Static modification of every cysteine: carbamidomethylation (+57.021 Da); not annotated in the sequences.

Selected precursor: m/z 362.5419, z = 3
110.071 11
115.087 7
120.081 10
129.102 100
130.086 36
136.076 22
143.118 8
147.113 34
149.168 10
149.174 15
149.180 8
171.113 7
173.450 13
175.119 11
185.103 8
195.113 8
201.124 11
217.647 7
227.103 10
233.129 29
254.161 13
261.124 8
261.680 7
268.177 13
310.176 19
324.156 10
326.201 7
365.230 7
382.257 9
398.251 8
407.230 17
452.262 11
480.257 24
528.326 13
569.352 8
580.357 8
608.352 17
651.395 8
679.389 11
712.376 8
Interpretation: AKRPPEPYK
Confidence: 90%
Intensity explained: 51%
Bond coverage: 3 of 8
Precursor neutral mass: 1084.604 Da
Residues whose order the peaks leave open: A1-E6
Interpreted peaks:
  129.102 y1-18
  130.086 y1-17
  136.076 Imm-Y
  147.113 y1
  310.176 y2
  324.156 int(PPE)
  382.257 int(KRP)
  407.230 y3
  480.257 int(RPPE)
  651.395 a6
  679.389 b6
  712.376 y6-18

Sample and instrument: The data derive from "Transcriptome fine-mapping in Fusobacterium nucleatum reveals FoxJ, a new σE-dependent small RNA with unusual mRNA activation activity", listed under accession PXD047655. The origin of the sample is Fusobacterium nucleatum subsp. nucleatum ATCC 23726. Sample details: strain: ATCC 23726; material: cells; genome: NZ_CP028109.1. Protease for the digest: trypsin. MS instrument: Orbitrap Fusion | fragmentation: HCD.